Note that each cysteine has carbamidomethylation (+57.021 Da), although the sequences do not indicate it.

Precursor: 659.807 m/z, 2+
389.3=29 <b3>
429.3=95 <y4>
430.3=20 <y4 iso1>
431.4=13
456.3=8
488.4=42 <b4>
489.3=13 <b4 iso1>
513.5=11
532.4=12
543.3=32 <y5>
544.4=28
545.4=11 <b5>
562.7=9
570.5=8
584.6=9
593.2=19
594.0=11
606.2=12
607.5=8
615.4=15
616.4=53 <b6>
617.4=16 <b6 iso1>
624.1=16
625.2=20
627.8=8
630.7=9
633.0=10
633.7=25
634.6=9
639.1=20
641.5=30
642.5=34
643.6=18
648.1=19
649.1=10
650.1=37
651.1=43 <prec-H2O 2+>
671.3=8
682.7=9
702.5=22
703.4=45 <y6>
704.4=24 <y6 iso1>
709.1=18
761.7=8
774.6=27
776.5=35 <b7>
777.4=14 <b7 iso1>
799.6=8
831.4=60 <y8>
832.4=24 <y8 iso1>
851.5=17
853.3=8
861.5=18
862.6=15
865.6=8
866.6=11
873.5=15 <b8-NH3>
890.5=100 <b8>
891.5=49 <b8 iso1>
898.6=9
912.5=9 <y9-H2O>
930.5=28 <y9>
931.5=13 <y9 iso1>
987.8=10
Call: IQFVGACNPPTD (almost certain, 99%)
PTMs: only the fixed ones
Chemical formula: C57H87N15O19S
Cleavages seen: 6 of 11
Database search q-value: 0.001
Source protein: Cytoplasmic dynein 1 heavy chain 1 (Dync1h1, Q9JHU4)
Position in protein: 2704-2715
Specificity: one end was not made by the enzyme
Order not fixed by the main ion series: I1-F3, P9-D12

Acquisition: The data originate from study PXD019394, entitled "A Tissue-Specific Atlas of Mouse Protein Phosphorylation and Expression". The sample was taken from Mus musculus. Sample conditions: run type: fraction series; material: brain; extract: whole proteome, in-gel tryptic digest; fraction: 1. The enzyme used for digestion was trypsin. These are CID spectra acquired on LTQ Orbitrap. Fragments were measured at unit resolution, so match them within 0.5 m/z.